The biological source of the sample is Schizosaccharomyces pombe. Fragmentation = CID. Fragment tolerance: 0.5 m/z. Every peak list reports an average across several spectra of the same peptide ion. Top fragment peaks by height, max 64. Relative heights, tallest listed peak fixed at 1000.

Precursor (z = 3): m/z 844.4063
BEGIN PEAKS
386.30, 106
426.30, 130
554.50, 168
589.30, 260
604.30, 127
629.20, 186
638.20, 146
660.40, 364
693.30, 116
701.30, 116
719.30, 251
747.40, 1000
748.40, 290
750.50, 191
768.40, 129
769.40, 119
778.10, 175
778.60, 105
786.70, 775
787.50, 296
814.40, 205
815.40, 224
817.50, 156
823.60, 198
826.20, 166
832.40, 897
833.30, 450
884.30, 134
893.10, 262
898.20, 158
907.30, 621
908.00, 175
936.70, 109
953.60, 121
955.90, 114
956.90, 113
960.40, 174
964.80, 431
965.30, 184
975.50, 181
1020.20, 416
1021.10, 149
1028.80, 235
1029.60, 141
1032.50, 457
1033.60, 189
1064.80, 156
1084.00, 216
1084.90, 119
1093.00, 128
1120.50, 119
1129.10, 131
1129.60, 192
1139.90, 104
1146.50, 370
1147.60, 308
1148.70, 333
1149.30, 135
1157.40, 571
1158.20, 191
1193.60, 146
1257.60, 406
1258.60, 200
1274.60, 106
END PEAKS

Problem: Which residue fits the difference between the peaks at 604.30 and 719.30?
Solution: A residue mass of 115.03, that of aspartate (D), matches the observed gap of 115.00.

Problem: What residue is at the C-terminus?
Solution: Lysine [K].

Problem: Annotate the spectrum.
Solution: 589.30 [y5], 604.30 [b5], 660.40 [y6], 693.30 [b12++], 701.30 [b6-H2O], 719.30 [b6], 747.40 [y7], 748.40 [y7 13C], 750.50 [b13++], 786.70 [y15++], 814.40 [b7-H2O], 832.40 [b7], 833.30 [b7 13C], 893.10 [b16++], 907.30 [y17++], 936.70 [b17++], 960.40 [b8], 964.80 [y18++], 975.50 [y9], 1032.50 [y10], 1033.60 [y10 13C], 1064.80 [b20++], 1129.10 [b21++], 1146.50 [y11], 1147.60 [y11 13C], 1157.40 [y21++], 1257.60 [b11], 1258.60 [b11 13C], 1274.60 [y12]

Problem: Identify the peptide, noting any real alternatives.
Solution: AM[Oxidation]EQQDIKPTVQNGEVSANAEQK
Confidence: confident

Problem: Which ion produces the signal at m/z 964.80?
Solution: m/z 964.80, ion y18++, the last 18 residues (DIKPTVQNGEVSANAEQK), charge 2+.

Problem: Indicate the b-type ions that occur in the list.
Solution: b5, b6, b7, b8, b11, b12, b13, b16, b17, b20 and b21.